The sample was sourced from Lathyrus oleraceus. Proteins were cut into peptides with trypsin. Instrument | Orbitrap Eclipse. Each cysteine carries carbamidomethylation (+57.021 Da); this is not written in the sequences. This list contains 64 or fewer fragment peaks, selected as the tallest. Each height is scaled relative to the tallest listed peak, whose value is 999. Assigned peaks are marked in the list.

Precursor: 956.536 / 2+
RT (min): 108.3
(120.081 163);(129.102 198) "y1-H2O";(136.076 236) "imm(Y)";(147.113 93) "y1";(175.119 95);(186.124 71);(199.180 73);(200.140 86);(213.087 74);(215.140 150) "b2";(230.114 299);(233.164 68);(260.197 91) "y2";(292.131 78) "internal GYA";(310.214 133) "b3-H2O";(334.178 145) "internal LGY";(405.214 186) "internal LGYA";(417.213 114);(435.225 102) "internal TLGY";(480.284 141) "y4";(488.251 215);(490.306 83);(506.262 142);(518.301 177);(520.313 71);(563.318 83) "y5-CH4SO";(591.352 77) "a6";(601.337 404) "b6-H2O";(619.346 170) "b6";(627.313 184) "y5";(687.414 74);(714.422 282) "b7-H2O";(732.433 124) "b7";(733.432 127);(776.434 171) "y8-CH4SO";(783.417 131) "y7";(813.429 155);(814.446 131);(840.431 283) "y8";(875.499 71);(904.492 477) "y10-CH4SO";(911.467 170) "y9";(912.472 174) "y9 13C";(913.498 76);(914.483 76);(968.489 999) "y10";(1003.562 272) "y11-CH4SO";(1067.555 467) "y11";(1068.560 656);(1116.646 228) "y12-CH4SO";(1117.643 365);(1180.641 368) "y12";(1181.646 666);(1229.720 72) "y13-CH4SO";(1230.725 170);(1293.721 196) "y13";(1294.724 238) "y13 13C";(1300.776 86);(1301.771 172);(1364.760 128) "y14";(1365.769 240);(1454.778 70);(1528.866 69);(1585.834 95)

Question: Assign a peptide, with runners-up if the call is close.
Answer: {"LTLGYAILVGAGGVM(ox)GYLK": "99%"}

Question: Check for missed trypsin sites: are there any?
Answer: Missed cleavages: none.

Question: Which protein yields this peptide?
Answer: Protein FATTY ACID EXPORT 2, chloroplastic (KIW84_040727, A0A9D5AQ56, Pisum sativum), residues 124 to 142; it is shared, with other genes numbering 1.

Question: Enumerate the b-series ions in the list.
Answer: b2, b6 and b7.